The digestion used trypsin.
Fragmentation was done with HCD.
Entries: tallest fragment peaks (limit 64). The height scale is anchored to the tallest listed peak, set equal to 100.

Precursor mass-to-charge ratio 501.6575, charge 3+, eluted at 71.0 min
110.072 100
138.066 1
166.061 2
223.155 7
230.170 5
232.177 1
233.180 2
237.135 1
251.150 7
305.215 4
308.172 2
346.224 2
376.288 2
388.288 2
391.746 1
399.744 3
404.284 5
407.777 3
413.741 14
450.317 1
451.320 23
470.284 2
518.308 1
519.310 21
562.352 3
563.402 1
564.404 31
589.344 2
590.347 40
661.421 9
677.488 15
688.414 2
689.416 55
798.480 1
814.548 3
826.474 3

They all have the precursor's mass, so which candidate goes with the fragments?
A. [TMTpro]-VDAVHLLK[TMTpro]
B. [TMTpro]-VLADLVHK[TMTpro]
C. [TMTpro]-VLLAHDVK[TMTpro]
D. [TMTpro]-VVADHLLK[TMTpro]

Answer A: [TMTpro]-VDAVHLLK[TMTpro].

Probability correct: 99%
Ion assignments:
110.072  imm H
223.155  HL-CO internal
237.135  VH internal
251.150  HL internal
305.215  cleaved tag
308.172  AVH internal
376.288  a1
404.284  b1
407.777  y4++
413.741  b5++
451.320  y1
470.284  b6++
519.310  b2
562.352  a3
564.404  y2
590.347  b3
661.421  a4
677.488  y3
689.416  b4
798.480  a5
814.548  y4
826.474  b5